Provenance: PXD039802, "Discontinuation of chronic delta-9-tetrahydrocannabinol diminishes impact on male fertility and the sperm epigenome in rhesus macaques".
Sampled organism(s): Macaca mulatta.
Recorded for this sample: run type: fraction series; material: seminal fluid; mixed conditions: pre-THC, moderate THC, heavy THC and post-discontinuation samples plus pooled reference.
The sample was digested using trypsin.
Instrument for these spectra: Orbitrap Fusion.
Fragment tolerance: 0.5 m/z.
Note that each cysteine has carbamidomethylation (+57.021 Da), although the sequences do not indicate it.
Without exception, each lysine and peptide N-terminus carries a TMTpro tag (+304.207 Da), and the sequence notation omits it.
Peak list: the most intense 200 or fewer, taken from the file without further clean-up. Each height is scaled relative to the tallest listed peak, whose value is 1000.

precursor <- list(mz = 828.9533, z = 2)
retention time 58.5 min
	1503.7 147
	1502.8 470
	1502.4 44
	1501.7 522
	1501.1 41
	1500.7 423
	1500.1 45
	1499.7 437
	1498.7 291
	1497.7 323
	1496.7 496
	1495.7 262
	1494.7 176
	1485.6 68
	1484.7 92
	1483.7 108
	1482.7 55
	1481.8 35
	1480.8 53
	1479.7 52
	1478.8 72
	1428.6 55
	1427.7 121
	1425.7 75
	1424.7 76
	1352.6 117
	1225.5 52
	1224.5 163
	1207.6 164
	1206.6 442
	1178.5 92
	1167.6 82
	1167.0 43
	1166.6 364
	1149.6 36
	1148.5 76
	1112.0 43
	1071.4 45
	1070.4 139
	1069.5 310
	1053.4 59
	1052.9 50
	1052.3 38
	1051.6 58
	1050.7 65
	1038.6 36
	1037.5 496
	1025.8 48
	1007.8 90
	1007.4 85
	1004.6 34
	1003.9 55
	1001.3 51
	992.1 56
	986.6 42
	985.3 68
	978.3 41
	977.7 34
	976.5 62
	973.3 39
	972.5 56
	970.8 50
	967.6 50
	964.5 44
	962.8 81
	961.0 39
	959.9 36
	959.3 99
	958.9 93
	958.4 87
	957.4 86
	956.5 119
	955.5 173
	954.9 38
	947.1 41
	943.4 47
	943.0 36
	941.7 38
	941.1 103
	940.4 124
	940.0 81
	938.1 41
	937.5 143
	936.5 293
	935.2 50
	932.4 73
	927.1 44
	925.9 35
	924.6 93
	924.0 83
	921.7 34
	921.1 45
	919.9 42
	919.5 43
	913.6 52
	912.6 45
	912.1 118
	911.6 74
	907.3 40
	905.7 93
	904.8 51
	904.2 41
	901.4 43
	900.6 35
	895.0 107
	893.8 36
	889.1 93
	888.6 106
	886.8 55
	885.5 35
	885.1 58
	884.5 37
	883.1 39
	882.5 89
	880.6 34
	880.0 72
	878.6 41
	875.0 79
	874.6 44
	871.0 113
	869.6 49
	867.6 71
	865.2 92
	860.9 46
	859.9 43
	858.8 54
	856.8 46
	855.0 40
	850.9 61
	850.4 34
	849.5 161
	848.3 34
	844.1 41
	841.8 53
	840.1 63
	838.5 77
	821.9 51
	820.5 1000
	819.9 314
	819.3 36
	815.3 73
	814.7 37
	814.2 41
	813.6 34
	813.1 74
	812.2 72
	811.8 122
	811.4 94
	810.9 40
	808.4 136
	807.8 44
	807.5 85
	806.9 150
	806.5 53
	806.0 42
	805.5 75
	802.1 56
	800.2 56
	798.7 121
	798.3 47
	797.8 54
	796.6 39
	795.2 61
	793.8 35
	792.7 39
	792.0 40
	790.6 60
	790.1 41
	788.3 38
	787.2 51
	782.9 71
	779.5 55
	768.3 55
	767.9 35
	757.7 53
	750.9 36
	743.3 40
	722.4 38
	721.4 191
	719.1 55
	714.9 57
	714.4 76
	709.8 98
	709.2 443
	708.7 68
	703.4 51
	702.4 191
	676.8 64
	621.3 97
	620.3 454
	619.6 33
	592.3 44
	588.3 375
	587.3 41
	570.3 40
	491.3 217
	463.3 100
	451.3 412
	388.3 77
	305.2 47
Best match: WETSFNHK
Match confidence: 99%
Calculated monoisotopic mass: 1655.8917 Da
Mass error: +0.2 ppm
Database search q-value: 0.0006
Observed mass: 1655.892 Da
Order not shown by the fragments: none
Fragment annotation: y1 at 451.3, y2 at 588.3, y3 at 702.4, y4 at 849.5, y5 at 936.5, y6 at 1037.5, y7 at 1166.6, b1 at 491.3, b2 at 620.3, b3 at 721.4, b4 at 808.4, b5 at 955.5, b6 at 1069.5, b7 at 1206.6, y2-H2O at 570.3, y5-NH3 at 919.5, a1 at 463.3, a2 at 592.3, precursor-H2O++ at 819.9, b2 13C at 621.3, b3 13C at 722.4, y4 13C at 850.4, b5 13C at 956.5, y6 13C at 1038.6, b6 13C at 1070.4, b7 13C at 1207.6